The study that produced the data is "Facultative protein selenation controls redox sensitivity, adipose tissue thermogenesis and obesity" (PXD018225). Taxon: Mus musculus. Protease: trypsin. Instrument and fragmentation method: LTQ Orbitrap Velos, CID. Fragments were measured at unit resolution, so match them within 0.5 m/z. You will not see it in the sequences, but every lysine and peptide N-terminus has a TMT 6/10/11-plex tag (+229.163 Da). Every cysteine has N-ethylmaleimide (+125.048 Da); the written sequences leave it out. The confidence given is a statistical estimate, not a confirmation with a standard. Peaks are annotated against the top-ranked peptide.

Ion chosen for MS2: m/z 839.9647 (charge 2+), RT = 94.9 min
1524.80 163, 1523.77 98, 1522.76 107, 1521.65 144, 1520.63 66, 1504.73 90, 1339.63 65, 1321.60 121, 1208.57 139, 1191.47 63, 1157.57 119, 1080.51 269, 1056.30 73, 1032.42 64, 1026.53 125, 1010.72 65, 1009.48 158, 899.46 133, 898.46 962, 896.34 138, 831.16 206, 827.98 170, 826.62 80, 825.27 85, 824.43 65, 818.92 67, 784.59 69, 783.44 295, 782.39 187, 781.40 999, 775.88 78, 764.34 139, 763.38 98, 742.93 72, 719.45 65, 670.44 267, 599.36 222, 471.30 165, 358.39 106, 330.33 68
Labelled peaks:
781.40  y6
896.34  y7
1009.48  y8
1080.51  y9
1208.57  y10
1321.60  y11
471.30  b3
599.36  b4
670.44  b5
783.44  b6
898.46  b7
1026.53  b8
1157.57  b9
1504.73  b12
763.38  y6-H2O
764.34  y6-NH3
1191.47  y10-NH3
1339.63  b11-H2O
330.33  a2
831.16  parent-H2O(2+)
782.39  y6 isotope
784.59  b6 isotope
899.46  b7 isotope
Assignment: GALQAIDQMSLFR (0.99)
PTMs: only the fixed ones
Formula: C71[13C]4H124N19[15N]O21S
Calculated mass: 1677.9075 Da
Matched intensity: 76%
Cleavages seen: 9 of 12
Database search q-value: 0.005
Protein match: 2-hydroxyacyl-CoA lyase 2 (Ilvbl, Q8BU33)
Residues: 158-170
Species: Mus musculus
Measured neutral mass: 1677.915 Da